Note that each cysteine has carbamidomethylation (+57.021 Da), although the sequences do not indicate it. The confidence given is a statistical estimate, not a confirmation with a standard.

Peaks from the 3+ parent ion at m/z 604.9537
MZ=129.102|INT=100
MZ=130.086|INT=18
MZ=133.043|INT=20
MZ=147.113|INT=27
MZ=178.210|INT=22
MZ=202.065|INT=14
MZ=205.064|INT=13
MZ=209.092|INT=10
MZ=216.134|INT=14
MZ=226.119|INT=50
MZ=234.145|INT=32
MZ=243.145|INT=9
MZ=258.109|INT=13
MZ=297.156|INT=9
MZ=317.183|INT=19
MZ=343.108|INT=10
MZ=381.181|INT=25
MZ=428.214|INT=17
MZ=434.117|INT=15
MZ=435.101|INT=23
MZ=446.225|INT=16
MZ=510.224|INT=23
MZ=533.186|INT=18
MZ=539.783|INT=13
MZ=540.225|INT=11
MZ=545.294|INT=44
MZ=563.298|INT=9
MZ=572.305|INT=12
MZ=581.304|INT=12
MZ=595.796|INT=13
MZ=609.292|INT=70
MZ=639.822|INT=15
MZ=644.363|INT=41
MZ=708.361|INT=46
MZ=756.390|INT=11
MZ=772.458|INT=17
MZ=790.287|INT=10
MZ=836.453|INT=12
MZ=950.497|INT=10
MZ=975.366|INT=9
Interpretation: CSGMVAEGANKVVEM(+15.99)SK
Match probability: 90%
Mods: oxidation on M15
Calculated mass: 1811.8216 Da
Precursor error: +9.7 ppm
Explained intensity: 67%
Bond coverage: 10 of 16
Precursor neutral mass: 1811.839 Da
Order not fixed by the main ion series: C1-V5, A6-E7, G8-A9
Peak assignments:
  129.102 y1-H2O
  130.086 y1-NH3
  133.043 a1
  147.113 y1
  216.134 y2-H2O
  234.145 y2
  258.109 AEG internal
  317.183 y3-CH4SO
  381.181 y3
  446.225 y4-CH4SO
  510.224 y4
  539.783 y10 2+
  545.294 y5-CH4SO
  595.796 y11-NH3 2+
  609.292 y5
  639.822 y12 2+
  644.363 y6-CH4SO
  708.361 y6
  772.458 y7-CH4SO
  836.453 y7
  950.497 y8

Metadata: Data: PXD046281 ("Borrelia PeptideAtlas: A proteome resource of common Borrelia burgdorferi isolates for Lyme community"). Biological source: Borreliella burgdorferi. Recorded for this sample: run type: fraction series; strain: B31-5A4; extract: total proteome, high pH reversed-phase fractionation; fraction: fraction 1.